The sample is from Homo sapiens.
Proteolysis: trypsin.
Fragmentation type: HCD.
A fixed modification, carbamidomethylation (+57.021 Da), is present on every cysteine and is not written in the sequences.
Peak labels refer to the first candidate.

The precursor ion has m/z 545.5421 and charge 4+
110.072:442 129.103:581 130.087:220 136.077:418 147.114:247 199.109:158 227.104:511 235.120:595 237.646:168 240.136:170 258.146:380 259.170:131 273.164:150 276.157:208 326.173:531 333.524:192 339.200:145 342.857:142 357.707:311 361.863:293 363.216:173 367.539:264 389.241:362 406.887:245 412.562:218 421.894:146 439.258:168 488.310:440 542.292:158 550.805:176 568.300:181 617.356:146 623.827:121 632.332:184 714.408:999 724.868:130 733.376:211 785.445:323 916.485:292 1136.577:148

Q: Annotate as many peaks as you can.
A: {"y1 +K": 147.114, "y2 +Q[+0.9840]": 276.157, "y3 +L": 389.241, "y4 +V": 488.310, "y5 +E": 617.356, "y6 +P": 714.408, "y6^2+": 357.707, "y7 +A": 785.445, "y8 +M": 916.485, "y10 +GY": 1136.577, "b2^2+ +KK": 129.103, "b11^2+": 550.805, "b11^3+": 367.539, "b12^2+ +Y": 632.332, "b12^3+": 421.894, "b14^2+ +MA": 733.376, "y1-NH3": 130.087, "y2-H2O": 258.146, "b4-NH3^2+": 237.646, "b5-NH3^2+": 273.164, "b11-NH3^2+": 542.292, "b12-NH3^2+": 623.827, "b14-NH3^2+": 724.868, "internal PE-CO": 199.109, "internal PE": 227.104, "internal PH": 235.120, "internal PEV": 326.173, "internal KPH": 363.216, "internal PEVL": 439.258, "internal PEVLQ[+0.9840]": 568.300, "Imm-H": 110.072, "Imm-Y": 136.077}

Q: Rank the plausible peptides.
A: KKPHASVGTHGYMAPEVLQ[+0.9840]K
Assignment confidence: 0.99

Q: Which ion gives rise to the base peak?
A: m/z 714.408 = y6; the last 6 residues (PEVLQK), charge 1+.